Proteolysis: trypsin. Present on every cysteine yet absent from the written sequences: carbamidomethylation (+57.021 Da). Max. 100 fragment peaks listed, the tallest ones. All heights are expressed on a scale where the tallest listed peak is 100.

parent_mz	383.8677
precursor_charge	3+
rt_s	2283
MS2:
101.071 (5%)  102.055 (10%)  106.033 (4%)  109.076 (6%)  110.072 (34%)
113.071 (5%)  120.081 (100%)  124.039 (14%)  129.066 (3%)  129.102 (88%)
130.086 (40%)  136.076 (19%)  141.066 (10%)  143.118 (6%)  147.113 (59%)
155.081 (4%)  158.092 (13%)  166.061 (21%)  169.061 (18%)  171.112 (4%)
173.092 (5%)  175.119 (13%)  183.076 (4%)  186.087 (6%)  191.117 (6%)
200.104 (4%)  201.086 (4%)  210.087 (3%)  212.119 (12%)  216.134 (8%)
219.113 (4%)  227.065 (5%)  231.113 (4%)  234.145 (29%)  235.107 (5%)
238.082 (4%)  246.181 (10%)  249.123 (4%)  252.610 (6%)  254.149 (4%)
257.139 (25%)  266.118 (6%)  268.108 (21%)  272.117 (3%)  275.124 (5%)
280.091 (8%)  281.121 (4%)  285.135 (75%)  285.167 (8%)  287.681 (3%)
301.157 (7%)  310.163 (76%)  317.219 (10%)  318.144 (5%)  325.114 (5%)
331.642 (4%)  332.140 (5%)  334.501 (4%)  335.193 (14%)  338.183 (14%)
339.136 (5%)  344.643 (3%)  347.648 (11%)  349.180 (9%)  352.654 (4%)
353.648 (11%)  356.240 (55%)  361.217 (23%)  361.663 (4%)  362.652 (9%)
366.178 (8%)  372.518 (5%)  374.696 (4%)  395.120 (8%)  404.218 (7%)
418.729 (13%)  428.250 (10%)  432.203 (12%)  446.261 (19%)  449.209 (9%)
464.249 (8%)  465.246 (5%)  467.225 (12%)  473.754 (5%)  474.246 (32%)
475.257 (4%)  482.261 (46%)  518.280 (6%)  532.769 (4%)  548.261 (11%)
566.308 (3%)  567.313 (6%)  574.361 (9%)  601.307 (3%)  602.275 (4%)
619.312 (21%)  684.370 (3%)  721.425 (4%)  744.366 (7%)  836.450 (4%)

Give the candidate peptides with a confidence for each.
NAQDFKEAVK (confident)

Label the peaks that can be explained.
147.113 y1 | 246.181 y2 | 317.219 y3 | 446.261 y4 | 574.361 y5 | 287.681 y5^2 | 721.425 y6 | 361.217 y6^2 | 836.450 y7 | 418.729 y7^2 | 518.280 y9^2 | 186.087 b2 | 129.102 y1-18 | 130.086 y1-17 | 428.250 y4-18 | 473.754 y8-18^2 | 474.246 y8-17^2 | 169.061 b2-17 | 158.092 a2 | 101.071 immonium Q | 102.055 immonium E | 120.081 immonium F

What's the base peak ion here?
The peak at m/z 120.081 is assigned to immonium F, which represents the immonium ion of phenylalanine.

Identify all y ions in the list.
y1, y2, y3, y4, y5, y6, y7 and y9.

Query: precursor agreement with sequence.
Theoretical m/z = 383.8681, thus error = -1.1 ppm.

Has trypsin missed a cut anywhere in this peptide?
Missed cleavage count: 1; located after K6.